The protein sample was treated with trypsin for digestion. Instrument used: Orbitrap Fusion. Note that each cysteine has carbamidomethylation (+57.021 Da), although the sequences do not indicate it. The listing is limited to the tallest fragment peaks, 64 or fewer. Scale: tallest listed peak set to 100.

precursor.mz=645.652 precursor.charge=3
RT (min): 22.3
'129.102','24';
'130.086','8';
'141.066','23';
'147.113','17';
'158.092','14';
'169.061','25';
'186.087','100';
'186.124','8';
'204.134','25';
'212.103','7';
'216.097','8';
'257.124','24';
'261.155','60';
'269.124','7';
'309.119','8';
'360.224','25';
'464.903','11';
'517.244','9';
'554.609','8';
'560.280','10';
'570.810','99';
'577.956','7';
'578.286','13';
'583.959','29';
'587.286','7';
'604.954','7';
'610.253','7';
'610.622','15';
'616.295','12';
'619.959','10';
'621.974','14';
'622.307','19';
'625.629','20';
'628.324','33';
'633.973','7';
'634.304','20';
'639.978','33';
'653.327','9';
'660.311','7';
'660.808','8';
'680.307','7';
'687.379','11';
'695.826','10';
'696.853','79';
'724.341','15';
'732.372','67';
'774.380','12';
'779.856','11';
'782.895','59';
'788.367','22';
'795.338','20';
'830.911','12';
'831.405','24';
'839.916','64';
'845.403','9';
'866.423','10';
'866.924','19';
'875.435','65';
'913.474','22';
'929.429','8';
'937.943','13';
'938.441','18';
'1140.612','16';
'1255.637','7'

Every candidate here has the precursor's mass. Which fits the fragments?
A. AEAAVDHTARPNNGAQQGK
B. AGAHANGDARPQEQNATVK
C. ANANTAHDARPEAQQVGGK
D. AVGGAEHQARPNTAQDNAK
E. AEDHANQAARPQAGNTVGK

Option C, ANANTAHDARPEAQQVGGK. How many b and y ions match? 4 for A, 2 for B, 22 for C, 1 for D and 3 for E.

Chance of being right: 0.99
Interpreted peaks: y1-H2O 129.102, y1-NH3 130.086, y1 147.113, a2 158.092, b2-NH3 169.061, b2 186.087, y2-H2O 186.124, y2 204.134, int(NT) 216.097, b3 257.124, y3 261.155, y4 360.224, y16(3+) 560.280, y11(2+) 570.810, y17(3+) 583.959, y18(3+) 621.974, y18(3+) isotope 622.307, y12(2+) 628.324, parent-NH3(3+) 639.978, int(PEAQQV) 653.327, b13(2+) 660.311, b13(2+) isotope 660.808, b7 680.307, y7 687.379, y13(2+) 696.853, b14(2+) 724.341, y14(2+) 732.372, y15-NH3(2+) 774.380, b15-NH3(2+) 779.856, y15(2+) 782.895, b15(2+) 788.367, b8 795.338, y16-H2O(2+) 830.911, y16-NH3(2+) 831.405, y16(2+) 839.916, y17-NH3(2+) 866.924, y17(2+) 875.435, y9 913.474, y11 1140.612, y12 1255.637